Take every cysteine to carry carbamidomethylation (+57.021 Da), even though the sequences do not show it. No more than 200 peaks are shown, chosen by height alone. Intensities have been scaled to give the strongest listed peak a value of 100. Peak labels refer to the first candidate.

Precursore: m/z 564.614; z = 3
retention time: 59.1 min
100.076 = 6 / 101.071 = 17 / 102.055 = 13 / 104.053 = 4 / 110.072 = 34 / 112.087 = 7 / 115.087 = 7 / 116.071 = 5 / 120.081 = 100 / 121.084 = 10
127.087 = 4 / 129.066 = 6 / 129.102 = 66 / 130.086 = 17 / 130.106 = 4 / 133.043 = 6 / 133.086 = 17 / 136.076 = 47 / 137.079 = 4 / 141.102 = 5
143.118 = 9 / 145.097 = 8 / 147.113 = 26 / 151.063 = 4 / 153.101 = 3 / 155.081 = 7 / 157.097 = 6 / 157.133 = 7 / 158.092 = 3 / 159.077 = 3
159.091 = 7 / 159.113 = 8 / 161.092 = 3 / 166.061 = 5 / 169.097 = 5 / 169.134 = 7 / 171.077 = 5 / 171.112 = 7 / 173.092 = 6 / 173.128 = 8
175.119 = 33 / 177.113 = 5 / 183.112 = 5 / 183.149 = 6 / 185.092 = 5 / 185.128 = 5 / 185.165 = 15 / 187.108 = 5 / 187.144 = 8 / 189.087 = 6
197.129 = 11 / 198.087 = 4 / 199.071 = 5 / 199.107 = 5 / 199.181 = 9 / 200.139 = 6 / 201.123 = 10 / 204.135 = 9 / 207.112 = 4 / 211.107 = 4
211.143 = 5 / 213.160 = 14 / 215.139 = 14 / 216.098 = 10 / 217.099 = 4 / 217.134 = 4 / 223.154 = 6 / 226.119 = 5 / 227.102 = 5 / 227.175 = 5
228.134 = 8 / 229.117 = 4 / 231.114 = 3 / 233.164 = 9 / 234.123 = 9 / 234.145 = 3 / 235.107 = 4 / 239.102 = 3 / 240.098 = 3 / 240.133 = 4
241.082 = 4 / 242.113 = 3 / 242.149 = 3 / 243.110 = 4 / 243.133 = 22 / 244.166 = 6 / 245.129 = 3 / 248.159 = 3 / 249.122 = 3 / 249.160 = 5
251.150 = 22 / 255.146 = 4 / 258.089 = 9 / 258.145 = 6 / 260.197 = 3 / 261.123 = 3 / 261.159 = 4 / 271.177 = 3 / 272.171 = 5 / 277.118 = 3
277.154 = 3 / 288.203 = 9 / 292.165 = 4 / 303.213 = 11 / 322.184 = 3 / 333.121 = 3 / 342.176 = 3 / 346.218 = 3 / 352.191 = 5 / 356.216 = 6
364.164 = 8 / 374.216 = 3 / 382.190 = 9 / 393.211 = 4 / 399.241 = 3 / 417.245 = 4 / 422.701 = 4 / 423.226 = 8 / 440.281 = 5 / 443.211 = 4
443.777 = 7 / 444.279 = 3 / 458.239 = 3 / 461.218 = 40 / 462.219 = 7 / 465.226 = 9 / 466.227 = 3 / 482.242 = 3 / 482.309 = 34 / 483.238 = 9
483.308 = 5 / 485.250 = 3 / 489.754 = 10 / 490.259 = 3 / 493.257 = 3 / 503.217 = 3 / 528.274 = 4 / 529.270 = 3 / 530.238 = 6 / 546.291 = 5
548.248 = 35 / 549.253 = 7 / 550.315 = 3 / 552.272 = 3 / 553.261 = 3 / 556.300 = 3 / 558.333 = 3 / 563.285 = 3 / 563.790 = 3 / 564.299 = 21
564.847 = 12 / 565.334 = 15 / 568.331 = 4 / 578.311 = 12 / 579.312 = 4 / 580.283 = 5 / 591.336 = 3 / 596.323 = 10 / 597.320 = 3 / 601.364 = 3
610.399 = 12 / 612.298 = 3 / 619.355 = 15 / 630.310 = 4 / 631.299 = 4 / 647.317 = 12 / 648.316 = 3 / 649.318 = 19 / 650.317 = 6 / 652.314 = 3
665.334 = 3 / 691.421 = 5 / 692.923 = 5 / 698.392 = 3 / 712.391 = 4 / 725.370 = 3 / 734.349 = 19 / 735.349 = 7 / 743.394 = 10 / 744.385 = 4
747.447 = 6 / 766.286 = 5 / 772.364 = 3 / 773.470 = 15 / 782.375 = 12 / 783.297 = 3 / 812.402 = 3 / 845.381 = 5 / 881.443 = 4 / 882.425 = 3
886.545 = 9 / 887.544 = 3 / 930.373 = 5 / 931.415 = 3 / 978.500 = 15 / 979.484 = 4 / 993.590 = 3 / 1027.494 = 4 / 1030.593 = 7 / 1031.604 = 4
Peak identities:
  147.113 y1 +K
  204.135 y2 +G
  364.164 y3 +C
  461.218 y4 +P
  231.114 y4 2+
  548.248 y5 +S
  647.317 y6 +V
  734.349 y7 +S
  251.150 b2 +LH
  382.190 b3 +M
  483.238 b4 +T
  596.323 b5 +I
  743.394 b6 +F
  129.102 y1-H2O
  130.086 y1-NH3
  187.108 y2-NH3
  530.238 y5-H2O
  845.381 y8-NH3
  422.701 y8-H2O 2+
  465.226 b4-H2O
  578.311 b5-H2O
  1027.494 b9-H2O
  223.154 a2
  568.331 a5
  101.071 imm. Q
  104.053 imm. M
  110.072 imm. H
  120.081 imm. F
  133.043 imm. C(cam)
  121.084 imm. F M+1
  130.106 y1-H2O M+1
  462.219 y4 M+1
  466.227 b4-H2O M+1
  549.253 y5 M+1
  579.312 b5-H2O M+1
  648.316 y6 M+1
  735.349 y7 M+1
Best candidate: LHMTIFSQSVSPCGK
Match confidence: secure, 99%
Close rivals: none in contention
Monoisotopic mass: 1690.8171 Da; Cleavages seen: 12 of 14; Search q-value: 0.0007; Protein's organism: Homo sapiens

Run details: Sample source (organism): Homo sapiens. Recorded for this sample: strain: VCaP; material: prostate cancer cell line. enzyme=trypsin. The measurements used Q Exactive Plus as the mass spectrometer and HCD for fragmentation.